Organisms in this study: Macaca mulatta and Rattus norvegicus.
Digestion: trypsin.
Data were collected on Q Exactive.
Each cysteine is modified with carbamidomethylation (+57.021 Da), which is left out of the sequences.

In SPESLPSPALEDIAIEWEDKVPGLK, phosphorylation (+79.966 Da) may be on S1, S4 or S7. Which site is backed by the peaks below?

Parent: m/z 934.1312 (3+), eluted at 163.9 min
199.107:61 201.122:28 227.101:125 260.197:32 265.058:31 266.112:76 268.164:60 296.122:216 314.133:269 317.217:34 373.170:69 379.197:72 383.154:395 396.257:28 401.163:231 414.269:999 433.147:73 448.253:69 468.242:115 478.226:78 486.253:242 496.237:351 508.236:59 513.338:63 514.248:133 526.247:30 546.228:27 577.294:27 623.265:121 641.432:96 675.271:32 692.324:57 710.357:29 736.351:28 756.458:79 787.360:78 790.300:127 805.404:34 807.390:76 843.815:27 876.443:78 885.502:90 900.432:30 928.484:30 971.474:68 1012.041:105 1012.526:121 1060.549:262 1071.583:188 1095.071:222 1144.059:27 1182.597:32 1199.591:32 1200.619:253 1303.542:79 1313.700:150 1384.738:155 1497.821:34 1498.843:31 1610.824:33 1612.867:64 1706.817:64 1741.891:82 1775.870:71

It sits on S7: SPESLPS[+79.9663]PALEDIAIEWEDKVPGLK. Putting the modification on S7 matches b(4) at 401.163, b(5) at 514.248 and y(20)++ at 1144.059; putting it on S4 does not. A fit to b(3) at 314.133, b(4) at 401.163 and b(5) at 514.248 is obtained with S7 and not with S1.

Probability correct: 0.99
Marked peaks: y(4) = 414.269, b(4)-H2O = 383.154, b(5)-H2O = 496.237, b(3) = 314.133, y(10) = 1200.619, a(5) = 486.253, b(4) = 401.163, y(20)-H3PO4++ = 1095.071, b(3)-H2O = 296.122, y(9) = 1071.583, y(12) = 1384.738, y(11) = 1313.700, b(5) = 514.248, int(PE) = 227.101, y(18)++ = 1012.041, y(6) = 641.432, y(8) = 885.502, y(15) = 1741.891, b(12) = 1303.542, y(7) = 756.458, int(PS[+79.9663]PA) = 433.147, a(4) = 373.170, y(14) = 1612.867, y(5) = 513.338, int(PE-CO) = 199.107, int(PGL) = 268.164, y(3) = 317.217, y(13) = 1497.821, y(2) = 260.197, y(10)-H2O = 1182.597, int(PS[+79.9663]PALE) = 675.271, int(PS[+79.9663]) = 265.058, int(PALED) = 526.247, int(SL) = 201.122, y(4)-H2O = 396.257, int(PS[+79.9663]PAL) = 546.228, y(20)++ = 1144.059